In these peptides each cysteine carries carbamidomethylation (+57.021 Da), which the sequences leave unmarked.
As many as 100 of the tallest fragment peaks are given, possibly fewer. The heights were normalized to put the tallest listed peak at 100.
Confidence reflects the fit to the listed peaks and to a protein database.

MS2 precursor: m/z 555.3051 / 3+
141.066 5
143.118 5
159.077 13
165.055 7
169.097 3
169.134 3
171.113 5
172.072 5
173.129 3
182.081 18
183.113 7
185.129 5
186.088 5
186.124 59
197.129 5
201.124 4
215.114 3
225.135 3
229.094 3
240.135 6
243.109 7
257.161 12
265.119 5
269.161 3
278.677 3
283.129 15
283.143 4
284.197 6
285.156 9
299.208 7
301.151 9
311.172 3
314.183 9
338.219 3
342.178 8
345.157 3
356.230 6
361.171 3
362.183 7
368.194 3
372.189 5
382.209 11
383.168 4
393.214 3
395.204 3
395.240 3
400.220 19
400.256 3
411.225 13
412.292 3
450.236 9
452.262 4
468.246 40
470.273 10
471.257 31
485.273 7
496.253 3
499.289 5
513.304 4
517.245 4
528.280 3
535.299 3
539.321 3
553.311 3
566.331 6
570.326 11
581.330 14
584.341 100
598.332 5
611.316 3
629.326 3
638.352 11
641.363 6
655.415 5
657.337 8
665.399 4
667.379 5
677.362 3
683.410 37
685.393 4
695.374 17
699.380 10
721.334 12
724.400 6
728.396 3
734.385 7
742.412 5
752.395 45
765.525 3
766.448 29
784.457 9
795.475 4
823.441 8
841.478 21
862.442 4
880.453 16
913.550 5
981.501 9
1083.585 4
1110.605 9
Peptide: DGKVAIVTGAGGGLGKTY
Posterior probability: 0.99
Modifications: none | Calculated mass: 1662.8941 Da | Error: -0.4 ppm | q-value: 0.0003 | Organism: Caenorhabditis elegans | Measured neutral mass: 1662.893 Da
Explained peaks: 141.066 = internal-TG-H2O, 143.118 = internal-VA-CO, 159.077 = internal-TG, 171.113 = internal-VA, 172.072 = internal-GGG, 173.129 = internal-VT-CO, 182.081 = y1, 183.113 = internal-VT-H2O, 185.129 = internal-AI, 186.088 = internal-GAG, 186.124 = internal-GK, 201.124 = internal-VT, 243.109 = internal-GAGG, 265.119 = y2-H2O, 283.129 = y2, 283.143 = b3-H2O, 284.197 = internal-VAI, 285.156 = internal-GGGL, 299.208 = internal-KVA, 301.151 = b3, 356.230 = internal-GKVA, 382.209 = b4-H2O, 393.214 = y3-H2O, 400.220 = b4, 400.256 = internal-LGKT, 411.225 = y3, 412.292 = internal-KVAI, 450.236 = y4-H2O, 468.246 = y4, 471.257 = b5, 485.273 = b11++, 566.331 = b6-H2O, 581.330 = y5, 584.341 = b6, 638.352 = y6, 655.415 = a7, 665.399 = b7-H2O, 677.362 = y7-H2O, 683.410 = b7, 695.374 = y7, 734.385 = y8-H2O, 752.395 = y8, 766.448 = b8-H2O, 784.457 = b8, 841.478 = b9, 862.442 = y10-H2O, 880.453 = y10, 981.501 = y11, 1083.585 = b13

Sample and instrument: The biological source of the sample is Caenorhabditis elegans. The study asks whether the disordered C-terminal domain of the synaptonemal complex protein SYP-4 carries phosphorylation sites that regulate meiotic crossovers in C. elegans. HA-tagged SYP-4 was immunoprecipitated from meiotic nuclei of synchronised young adults (three biological replicates; two trypsin-digested, one chymotrypsin-digested) and analysed for phosphosites. There are no treatment or genotype comparisons. The digestion used chymotrypsin.